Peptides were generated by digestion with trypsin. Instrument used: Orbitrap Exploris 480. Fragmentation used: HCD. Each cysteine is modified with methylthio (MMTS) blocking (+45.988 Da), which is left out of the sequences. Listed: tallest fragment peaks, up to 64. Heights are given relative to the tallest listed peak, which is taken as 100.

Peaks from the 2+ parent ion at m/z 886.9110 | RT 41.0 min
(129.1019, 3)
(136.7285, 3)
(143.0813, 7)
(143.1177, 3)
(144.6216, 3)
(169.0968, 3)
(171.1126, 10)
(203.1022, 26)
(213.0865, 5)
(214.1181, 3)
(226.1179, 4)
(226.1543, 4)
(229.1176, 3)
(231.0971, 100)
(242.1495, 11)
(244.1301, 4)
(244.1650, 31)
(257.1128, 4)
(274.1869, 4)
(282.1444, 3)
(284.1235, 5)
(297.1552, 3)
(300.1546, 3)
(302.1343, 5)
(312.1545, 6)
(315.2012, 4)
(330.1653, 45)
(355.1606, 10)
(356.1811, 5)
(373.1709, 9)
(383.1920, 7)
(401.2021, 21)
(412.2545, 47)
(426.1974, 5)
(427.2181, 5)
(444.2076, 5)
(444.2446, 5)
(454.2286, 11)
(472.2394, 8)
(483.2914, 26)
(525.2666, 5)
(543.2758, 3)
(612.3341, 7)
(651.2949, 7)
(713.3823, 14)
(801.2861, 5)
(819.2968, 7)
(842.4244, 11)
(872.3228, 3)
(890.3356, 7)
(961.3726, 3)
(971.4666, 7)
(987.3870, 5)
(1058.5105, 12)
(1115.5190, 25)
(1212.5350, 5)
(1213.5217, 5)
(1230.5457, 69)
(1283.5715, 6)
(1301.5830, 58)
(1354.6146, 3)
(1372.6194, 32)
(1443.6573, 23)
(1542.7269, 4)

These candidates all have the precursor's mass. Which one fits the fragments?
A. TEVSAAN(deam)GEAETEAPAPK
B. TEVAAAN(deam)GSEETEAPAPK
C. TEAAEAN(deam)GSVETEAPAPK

B
The counts of b and y ions that match are 11 for A, 20 for B and 12 for C.

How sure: firm
Identified fragments: 129.1019 y1-H2O, 143.0813 int(AA), 143.1177 int(VA-CO), 169.0968 int(AP), 171.1126 int(VA), 203.1022 a2, 213.0865 b2-H2O, 214.1181 int(AAA), 226.1543 y2-H2O, 229.1176 int(EV), 231.0971 b2, 242.1495 int(VAA), 244.1650 y2, 282.1444 int(EVA-H2O), 284.1235 int(TEA-H2O), 300.1546 int(EVA), 302.1343 int(TEA), 312.1545 b3-H2O, 315.2012 y3, 330.1653 b3, 383.1920 b4-H2O, 401.2021 b4, 412.2545 y4, 444.2446 a5, 454.2286 b5-H2O, 472.2394 b5, 483.2914 y5, 525.2666 b6-H2O, 543.2758 b6, 612.3341 y6, 651.2949 y13^2, 713.3823 y7, 842.4244 y8, 971.4666 y9, 1115.5190 y11, 1212.5350 y12-H2O, 1213.5217 y12-NH3, 1230.5457 y12, 1283.5715 y13-H2O, 1301.5830 y13, 1354.6146 y14-H2O, 1372.6194 y14, 1443.6573 y15, 1542.7269 y16